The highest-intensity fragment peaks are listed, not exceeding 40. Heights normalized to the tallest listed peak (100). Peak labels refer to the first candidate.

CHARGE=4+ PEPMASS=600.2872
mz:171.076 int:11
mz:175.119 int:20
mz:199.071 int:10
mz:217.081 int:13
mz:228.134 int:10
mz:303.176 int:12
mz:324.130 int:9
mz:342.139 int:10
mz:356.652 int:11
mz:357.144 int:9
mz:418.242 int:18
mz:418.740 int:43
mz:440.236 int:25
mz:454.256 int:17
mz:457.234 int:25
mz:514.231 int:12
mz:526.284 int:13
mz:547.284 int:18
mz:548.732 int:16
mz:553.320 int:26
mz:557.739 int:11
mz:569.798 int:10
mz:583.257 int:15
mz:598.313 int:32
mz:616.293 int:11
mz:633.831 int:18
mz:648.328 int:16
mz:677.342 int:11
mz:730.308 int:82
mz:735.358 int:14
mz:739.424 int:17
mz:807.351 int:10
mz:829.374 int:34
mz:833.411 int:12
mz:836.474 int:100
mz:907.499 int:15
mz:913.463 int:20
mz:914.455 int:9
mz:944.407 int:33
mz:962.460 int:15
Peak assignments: y1 (175.119), SE-H2O internal (199.071), SE internal (217.081), y2 (303.176), b6-H2O^2 (356.652), b6-NH3^2 (357.144), y7^2 (418.740), y3 (440.236), y8^2 (454.256), b4 (514.231), y10^2 (526.284), y4 (553.320), b10-H2O^2 (557.739), y11^2 (569.798), b5-H2O (583.257), y12^2 (598.313), y13^2 (633.831), y14^2 (677.342), b6 (730.308), y6 (739.424), b7 (829.374), y7 (836.474), y8 (907.499), b8 (944.407)
Peptide candidates:
* RNENSEVDTSAGSGSAPSVLHQR (confidence 99%)
Formula: C95H156N34O39
Calculated mass: 2397.1269 Da
Precursor error: -3.0 ppm
Matched intensity: 72%
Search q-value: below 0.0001
From protein: Biorientation of chromosomes in cell division protein 1-like 1 (BOD1L1, Q8NFC6)
Residues: 1476-1498
Species: Homo sapiens
Residues the ladder does not order: R1-N4, S5-E6, G14-S15, S18-V19

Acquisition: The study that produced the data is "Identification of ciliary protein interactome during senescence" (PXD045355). The sample comes from Homo sapiens. Conditions of this sample: strain: RPTEC/TERT1; material: renal proximal tubular epithelial cells; genotype: APEX2 only; extract: streptavidin enrichment of biotinylated proteins. Digestion of the proteins employed trypsin. Acquired on Q Exactive.